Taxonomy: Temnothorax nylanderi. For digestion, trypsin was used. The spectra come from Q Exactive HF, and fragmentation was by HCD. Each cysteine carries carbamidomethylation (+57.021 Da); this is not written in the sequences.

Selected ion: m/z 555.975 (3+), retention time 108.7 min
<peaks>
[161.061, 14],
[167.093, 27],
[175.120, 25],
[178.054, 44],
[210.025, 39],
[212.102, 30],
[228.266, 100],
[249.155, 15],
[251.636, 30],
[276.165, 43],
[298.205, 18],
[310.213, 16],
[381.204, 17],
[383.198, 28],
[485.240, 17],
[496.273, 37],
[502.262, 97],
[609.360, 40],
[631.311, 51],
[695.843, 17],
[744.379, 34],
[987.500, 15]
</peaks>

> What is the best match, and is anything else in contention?
* IPVADIIAEIEPETR | almost certain, 99%

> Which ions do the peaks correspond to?
502.262 [y4]; 631.311 [y5]; 276.165 [y2]; 609.360 [b6]; 496.273 [b5]; 744.379 [y6]; 251.636 [y4^2]; 175.120 [y1]; 485.240 [y4-NH3]; 310.213 [b3]